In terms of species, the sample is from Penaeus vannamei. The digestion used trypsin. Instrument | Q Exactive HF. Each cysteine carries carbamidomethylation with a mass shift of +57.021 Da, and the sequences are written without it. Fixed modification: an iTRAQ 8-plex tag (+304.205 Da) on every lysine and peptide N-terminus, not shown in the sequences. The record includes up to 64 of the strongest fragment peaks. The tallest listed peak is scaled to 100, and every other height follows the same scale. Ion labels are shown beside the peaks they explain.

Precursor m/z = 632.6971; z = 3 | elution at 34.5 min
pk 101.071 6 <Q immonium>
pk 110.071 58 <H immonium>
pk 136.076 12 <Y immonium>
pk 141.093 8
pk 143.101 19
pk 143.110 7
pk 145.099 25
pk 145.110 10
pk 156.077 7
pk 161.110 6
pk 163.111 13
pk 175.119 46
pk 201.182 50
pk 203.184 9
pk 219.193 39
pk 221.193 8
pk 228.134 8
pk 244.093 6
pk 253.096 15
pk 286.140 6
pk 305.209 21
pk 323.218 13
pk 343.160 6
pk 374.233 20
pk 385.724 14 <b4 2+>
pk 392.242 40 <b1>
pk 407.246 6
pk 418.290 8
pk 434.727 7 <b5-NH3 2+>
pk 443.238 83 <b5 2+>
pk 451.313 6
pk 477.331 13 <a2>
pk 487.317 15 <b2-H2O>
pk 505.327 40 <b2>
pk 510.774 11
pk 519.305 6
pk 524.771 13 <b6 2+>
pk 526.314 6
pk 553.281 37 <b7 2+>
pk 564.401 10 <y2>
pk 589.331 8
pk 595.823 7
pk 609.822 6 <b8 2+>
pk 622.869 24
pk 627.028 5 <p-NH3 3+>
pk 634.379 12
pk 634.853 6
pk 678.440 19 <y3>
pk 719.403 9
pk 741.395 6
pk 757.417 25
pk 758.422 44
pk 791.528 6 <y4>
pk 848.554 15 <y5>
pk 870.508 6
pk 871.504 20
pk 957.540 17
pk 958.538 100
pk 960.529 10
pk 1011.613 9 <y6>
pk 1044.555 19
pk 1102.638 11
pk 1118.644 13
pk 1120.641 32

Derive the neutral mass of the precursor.
First m/z − 1.00728, then × 3: 1895.069 Da.

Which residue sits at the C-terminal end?
Leucine or isoleucine (L/I)

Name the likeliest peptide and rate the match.
#1 SIQHDYGINKL: almost certain

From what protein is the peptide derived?
Putative CD81 protein (C7M84_009155, A0A423T7P8), residues 268 to 278.

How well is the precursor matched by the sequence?
The calculated m/z equals 632.6981; accordingly, the error equals -1.7 ppm.

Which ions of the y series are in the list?
y2, y3, y4, y5 and y6.